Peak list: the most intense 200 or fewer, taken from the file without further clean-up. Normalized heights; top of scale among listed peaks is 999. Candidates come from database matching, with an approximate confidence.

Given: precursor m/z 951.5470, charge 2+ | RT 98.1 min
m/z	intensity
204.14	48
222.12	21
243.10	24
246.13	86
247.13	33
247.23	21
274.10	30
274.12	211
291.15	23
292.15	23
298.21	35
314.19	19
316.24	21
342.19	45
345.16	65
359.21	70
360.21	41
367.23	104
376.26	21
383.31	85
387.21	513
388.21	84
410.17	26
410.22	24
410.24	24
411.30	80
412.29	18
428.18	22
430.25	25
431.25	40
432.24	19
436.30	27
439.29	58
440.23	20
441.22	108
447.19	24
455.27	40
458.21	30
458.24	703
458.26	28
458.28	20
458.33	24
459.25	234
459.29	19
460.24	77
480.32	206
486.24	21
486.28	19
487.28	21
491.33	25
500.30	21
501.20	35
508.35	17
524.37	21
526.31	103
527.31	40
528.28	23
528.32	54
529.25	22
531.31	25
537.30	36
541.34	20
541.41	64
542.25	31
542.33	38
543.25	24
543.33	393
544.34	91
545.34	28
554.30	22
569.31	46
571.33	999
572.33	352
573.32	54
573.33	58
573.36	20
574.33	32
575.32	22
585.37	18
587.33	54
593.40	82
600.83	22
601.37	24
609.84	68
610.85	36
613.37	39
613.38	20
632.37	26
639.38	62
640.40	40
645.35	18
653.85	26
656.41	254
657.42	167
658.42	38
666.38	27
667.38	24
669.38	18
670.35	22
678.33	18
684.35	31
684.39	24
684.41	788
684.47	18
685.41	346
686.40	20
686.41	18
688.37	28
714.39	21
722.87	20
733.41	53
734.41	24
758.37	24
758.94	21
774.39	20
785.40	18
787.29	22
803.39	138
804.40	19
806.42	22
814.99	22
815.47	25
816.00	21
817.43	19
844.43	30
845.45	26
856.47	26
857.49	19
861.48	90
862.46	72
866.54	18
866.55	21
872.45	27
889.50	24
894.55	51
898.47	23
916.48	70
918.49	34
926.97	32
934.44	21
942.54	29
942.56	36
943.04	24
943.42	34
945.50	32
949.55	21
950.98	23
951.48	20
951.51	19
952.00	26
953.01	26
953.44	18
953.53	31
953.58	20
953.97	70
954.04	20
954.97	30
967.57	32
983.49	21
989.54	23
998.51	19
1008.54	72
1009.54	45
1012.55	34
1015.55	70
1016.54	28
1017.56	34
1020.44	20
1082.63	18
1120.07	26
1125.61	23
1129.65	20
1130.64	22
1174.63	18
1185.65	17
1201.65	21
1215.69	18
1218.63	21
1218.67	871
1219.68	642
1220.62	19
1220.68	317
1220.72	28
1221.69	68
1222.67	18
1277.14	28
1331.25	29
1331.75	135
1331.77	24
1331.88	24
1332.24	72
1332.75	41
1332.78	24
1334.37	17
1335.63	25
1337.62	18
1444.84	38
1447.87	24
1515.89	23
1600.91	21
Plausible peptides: {"C(cam)LLALIPLFQTTDLVGK": "99%"}
Theoretical neutral mass: 1901.0696 Da | Precursor error: +5.2 ppm | Explained intensity: 60% | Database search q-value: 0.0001 | Order taken from the database: C1-L2, P7-L8, D13-K17
Peak labels: y_5 531.31, y_6 632.37, y_7 733.41, y_8 861.48, y_9 1008.54, y_11 1218.67, y_11^2 609.84, y_12 1331.77, y_12^2 666.38, y_13 1444.84, y_14 1515.89, y_15^2 814.99, b_2 274.12, b_3 387.21, b_4 458.24, b_5 571.33, b_6 684.41, b_8 894.55, y_8-NH3 844.43, y_11-NH3 1201.65, y_11-H2O^2 600.83, b_4-H2O 440.23, a_2 246.13, a_3 359.21, a_4 430.25, a_5 543.33, a_6 656.41, a_8 866.55, precursor-H2O^2 942.54, LLA internal 298.21, PLFQ internal 486.28, PLFQTT internal 688.37, b_3 M+1 388.21, a_5 M+1 544.34, a_5 M+2 545.34, b_5 M+1 572.33, b_5 M+2 573.33, a_6 M+1 657.42, a_6 M+2 658.42, b_6 M+1 685.41, b_6 M+2 686.41, y_7 M+1 734.41, precursor-H2O^2 M+1 943.04, y_9 M+1 1009.54, y_11 M+1 1219.68, y_11 M+2 1220.68, y_11 M+3 1221.69

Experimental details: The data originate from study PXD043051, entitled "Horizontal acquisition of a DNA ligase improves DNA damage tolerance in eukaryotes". The sample comes from Adineta vaga. Sample conditions: material: whole animal soluble protein extract. Enzymatic digestion was performed using trypsin. Data were collected on timsTOF Pro.